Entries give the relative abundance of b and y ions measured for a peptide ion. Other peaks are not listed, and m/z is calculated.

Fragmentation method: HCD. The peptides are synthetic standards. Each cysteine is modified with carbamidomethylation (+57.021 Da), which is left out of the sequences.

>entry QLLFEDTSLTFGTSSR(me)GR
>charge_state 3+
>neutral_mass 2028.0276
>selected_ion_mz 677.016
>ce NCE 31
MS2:
m=232.140 h=1 [y2]
m=242.150 h=13 [b2]
m=355.234 h=11 [b3]
m=441.233 h=2 [y8(2+)]
m=491.757 h=4 [y9(2+)]
m=548.299 h=4 [y10(2+)]
m=591.815 h=10 [y11(2+)]
m=642.339 h=44 [y12(2+)]
m=677.369 h=7 [y6]
m=699.852 h=51 [y13(2+)]
m=734.390 h=1 [y7]
m=746.372 h=1 [b6]
m=764.374 h=76 [y14(2+)]
m=837.908 h=100 [y15(2+)]
m=881.459 h=1 [y8]
m=894.450 h=95 [y16(2+)]
m=899.455 h=1 [b16(2+)]
m=950.992 h=7 [y17(2+)]
m=982.506 h=1 [y9]

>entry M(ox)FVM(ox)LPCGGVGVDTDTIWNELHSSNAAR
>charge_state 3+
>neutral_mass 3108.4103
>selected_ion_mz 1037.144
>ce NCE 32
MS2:
m=175.119 h=24 [y1]
m=246.156 h=5 [y2]
m=295.111 h=34 [b2]
m=394.180 h=72 [b3]
m=428.225 h=7 [y8(2+)]
m=518.268 h=14 [y5]
m=541.215 h=51 [b4]
m=605.300 h=44 [y6]
m=642.808 h=8 [y11(2+)]
m=654.299 h=14 [b5]
m=742.359 h=40 [y7]
m=749.873 h=11 [y13(2+)]
m=855.443 h=20 [y8]
m=984.486 h=18 [y9]
m=993.469 h=20 [y18(2+)]
m=1098.529 h=26 [y10]
m=1100.025 h=8 [y21(2+)]
m=1180.040 h=9 [y22(2+)]
m=1228.567 h=100 [y23(2+)]
m=1284.608 h=44 [y11]
m=1285.109 h=15 [y24(2+)]
m=1358.626 h=12 [y25(2+)]
m=1397.692 h=9 [y12]
m=1498.740 h=15 [y13]
m=1714.814 h=12 [y15]
m=1829.841 h=12 [y16]
m=1985.931 h=9 [y18]

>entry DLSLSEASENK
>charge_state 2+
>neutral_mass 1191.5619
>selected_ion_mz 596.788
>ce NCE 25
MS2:
m=147.113 h=7 [y1]
m=229.118 h=58 [b2]
m=261.156 h=10 [y2]
m=316.150 h=38 [b3]
m=382.675 h=1 [y7(2+)]
m=390.198 h=5 [y3]
m=429.234 h=6 [b4]
m=439.217 h=2 [y8(2+)]
m=477.230 h=17 [y4]
m=482.733 h=7 [y9(2+)]
m=516.266 h=6 [b5]
m=539.275 h=2 [y10(2+)]
m=548.267 h=21 [y5]
m=677.310 h=24 [y6]
m=716.346 h=3 [b7]
m=764.342 h=100 [y7]
m=803.378 h=2 [b8]
m=877.426 h=36 [y8]
m=964.458 h=98 [y9]

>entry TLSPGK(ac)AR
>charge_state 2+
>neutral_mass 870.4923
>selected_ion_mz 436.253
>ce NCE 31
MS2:
m=175.119 h=6 [y1]
m=215.139 h=44 [b2]
m=246.156 h=4 [y2]
m=285.672 h=68 [y5(2+)]
m=302.171 h=8 [b3]
m=329.188 h=12 [y6(2+)]
m=416.262 h=5 [y3]
m=456.245 h=1 [b5]
m=473.283 h=31 [y4]
m=570.336 h=85 [y5]
m=657.368 h=100 [y6]
m=770.452 h=2 [y7]

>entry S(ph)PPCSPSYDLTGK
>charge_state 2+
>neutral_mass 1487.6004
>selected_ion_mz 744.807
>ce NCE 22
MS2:
m=147.113 h=8 [y1]
m=204.134 h=18 [y2]
m=265.058 h=4 [b2]
m=305.182 h=12 [y3]
m=362.111 h=5 [b3]
m=418.266 h=10 [y4]
m=522.142 h=7 [b4]
m=533.293 h=10 [y5]
m=609.174 h=13 [b5]
m=612.782 h=100 [y11(2+)]
m=661.308 h=53 [y12(2+)]
m=880.441 h=79 [y8]
m=967.473 h=37 [y9]
m=1127.504 h=93 [y10]
m=1224.557 h=62 [y11]

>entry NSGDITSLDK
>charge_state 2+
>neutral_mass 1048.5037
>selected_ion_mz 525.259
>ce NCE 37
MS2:
m=147.113 h=28 [y1]
m=202.082 h=45 [b2]
m=259.104 h=4 [b3]
m=262.140 h=67 [y2]
m=338.697 h=1 [y6(2+)]
m=374.131 h=11 [b4]
m=375.224 h=33 [y3]
m=462.256 h=66 [y4]
m=468.238 h=1 [y9(2+)]
m=563.304 h=100 [y5]
m=676.388 h=34 [y6]
m=791.415 h=18 [y7]
m=848.436 h=39 [y8]
m=935.468 h=14 [y9]

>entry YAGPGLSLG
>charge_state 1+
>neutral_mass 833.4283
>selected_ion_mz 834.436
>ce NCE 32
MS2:
m=189.123 h=8 [y2]
m=235.108 h=9 [b2]
m=276.155 h=5 [y3]
m=292.129 h=15 [b3]
m=389.239 h=5 [y4]
m=446.203 h=23 [b5]
m=543.314 h=100 [y6]
m=559.287 h=41 [b6]
m=600.335 h=84 [y7]
m=646.320 h=17 [b7]
m=671.372 h=8 [y8]
m=759.404 h=9 [b8]

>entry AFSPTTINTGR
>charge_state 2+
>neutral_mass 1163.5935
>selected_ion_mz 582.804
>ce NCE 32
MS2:
m=175.119 h=2 [y1]
m=219.113 h=52 [b2]
m=232.140 h=4 [y2]
m=280.661 h=1 [y5(2+)]
m=306.145 h=18 [b3]
m=331.185 h=1 [y6(2+)]
m=333.188 h=6 [y3]
m=381.709 h=3 [y7(2+)]
m=430.235 h=100 [y8(2+)]
m=447.231 h=41 [y4]
m=473.751 h=26 [y9(2+)]
m=560.315 h=33 [y5]
m=661.363 h=59 [y6]
m=718.377 h=1 [b7]
m=762.410 h=48 [y7]
m=859.463 h=92 [y8]
m=946.495 h=53 [y9]

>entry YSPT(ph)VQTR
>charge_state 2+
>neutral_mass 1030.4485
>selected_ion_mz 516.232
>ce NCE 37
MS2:
m=175.119 h=39 [y1]
m=251.103 h=32 [b2]
m=276.167 h=27 [y2]
m=391.184 h=98 [y6(2+)]
m=404.225 h=95 [y3]
m=503.294 h=100 [y4]

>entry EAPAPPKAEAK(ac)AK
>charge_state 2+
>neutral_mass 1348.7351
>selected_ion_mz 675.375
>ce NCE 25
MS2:
m=147.113 h=3 [y1]
m=201.087 h=3 [b2]
m=218.150 h=4 [y2]
m=298.140 h=6 [b3]
m=369.177 h=9 [b4]
m=459.293 h=3 [y4]
m=466.230 h=1 [b5]
m=491.290 h=59 [y9(2+)]
m=566.803 h=1 [b11(2+)]
m=575.335 h=100 [y11(2+)]
m=610.854 h=15 [y12(2+)]
m=659.372 h=1 [y6]
m=884.520 h=7 [y8]
m=891.457 h=3 [b9]
m=981.573 h=40 [y9]
m=1052.610 h=4 [y10]
m=1132.600 h=1 [b11]
m=1149.663 h=5 [y11]
m=1203.637 h=4 [b12]

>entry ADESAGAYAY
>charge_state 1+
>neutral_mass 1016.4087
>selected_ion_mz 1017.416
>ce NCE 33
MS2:
m=182.081 h=12 [y1]
m=187.071 h=29 [b2]
m=253.118 h=33 [y2]
m=316.114 h=48 [b3]
m=403.146 h=34 [b4]
m=416.182 h=34 [y3]
m=531.205 h=73 [b6]
m=602.242 h=100 [b7]
m=765.305 h=26 [b8]